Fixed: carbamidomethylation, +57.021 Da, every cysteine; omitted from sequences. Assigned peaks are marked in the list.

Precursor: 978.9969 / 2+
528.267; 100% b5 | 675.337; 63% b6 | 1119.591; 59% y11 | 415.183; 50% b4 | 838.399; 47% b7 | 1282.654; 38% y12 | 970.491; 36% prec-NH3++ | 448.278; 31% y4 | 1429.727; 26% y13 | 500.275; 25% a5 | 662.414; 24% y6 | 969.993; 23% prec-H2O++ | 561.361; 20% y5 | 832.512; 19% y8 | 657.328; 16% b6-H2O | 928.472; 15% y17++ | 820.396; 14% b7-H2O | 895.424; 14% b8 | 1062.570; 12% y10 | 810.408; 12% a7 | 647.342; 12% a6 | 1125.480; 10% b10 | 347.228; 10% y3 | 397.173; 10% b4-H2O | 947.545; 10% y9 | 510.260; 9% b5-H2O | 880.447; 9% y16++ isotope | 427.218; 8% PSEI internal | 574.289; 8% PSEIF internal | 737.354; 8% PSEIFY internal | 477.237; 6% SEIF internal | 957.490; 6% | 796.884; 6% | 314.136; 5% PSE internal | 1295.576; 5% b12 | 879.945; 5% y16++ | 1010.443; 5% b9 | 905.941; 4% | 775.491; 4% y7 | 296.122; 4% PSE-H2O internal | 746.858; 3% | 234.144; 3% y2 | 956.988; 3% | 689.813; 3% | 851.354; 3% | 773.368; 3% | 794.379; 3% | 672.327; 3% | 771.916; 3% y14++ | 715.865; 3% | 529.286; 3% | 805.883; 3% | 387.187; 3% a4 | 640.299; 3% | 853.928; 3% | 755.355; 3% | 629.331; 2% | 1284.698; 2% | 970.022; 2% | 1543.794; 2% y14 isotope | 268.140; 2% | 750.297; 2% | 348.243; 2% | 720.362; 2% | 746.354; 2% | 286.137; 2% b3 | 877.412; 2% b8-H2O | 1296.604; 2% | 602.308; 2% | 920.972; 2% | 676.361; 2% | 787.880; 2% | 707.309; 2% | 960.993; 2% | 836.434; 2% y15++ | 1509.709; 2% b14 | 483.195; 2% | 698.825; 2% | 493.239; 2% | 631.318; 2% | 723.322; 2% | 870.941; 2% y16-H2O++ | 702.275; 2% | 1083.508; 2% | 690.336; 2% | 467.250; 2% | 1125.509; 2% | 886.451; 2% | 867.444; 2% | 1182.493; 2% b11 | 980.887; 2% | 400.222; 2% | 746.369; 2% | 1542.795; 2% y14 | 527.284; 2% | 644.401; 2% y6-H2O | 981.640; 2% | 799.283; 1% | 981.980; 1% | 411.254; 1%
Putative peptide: TPSEIFYGDDGLTLTLSK
ID confidence: very high, 99%
Molecular formula: C88H137N19O31; Calculated monoisotopic mass: 1955.9728 Da; Precursor mass error: +3.3 ppm; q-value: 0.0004; Neutral mass: 1955.979 Da; Order not shown by the fragments: S17-K18

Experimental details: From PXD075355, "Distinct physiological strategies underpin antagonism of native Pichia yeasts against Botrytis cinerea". The study's record names Pichia kudriavzevii and Pichia kluyveri. Sample details: material: cells from culture; treatment: mono-culture. The protease here was trypsin. Analysis was carried out on timsTOF Pro.